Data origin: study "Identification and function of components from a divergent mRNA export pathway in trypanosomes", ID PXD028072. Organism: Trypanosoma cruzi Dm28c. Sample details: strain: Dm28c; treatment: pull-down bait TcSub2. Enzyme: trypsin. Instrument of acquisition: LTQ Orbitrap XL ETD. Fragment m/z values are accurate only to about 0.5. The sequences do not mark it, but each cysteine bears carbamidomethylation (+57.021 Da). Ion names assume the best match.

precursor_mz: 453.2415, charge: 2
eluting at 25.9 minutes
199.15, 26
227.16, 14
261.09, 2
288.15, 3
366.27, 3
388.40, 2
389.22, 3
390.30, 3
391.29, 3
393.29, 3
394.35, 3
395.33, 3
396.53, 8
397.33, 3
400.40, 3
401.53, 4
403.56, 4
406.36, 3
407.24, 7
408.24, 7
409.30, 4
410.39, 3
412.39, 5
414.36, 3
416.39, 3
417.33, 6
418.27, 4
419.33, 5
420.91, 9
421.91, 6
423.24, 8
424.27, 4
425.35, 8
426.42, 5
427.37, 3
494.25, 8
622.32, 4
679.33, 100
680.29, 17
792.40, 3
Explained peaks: 199.15: a2, 227.16: b2, 394.35: b4-18, 412.39: b4, 423.24: y3, 494.25: y4, 622.32: y5, 679.33: y6, 680.29: y6 M+1, 792.40: y7
Assignment: LIGQAM[+15.9949]EK
Chance of being right: 99%
Elemental formula: C38H68N10O13S; Calculated mass: 904.4688 Da; Precursor error: -0.4 ppm; Matched intensity: 60%; Bond coverage: 5 of 7; Observed mass: 904.468 Da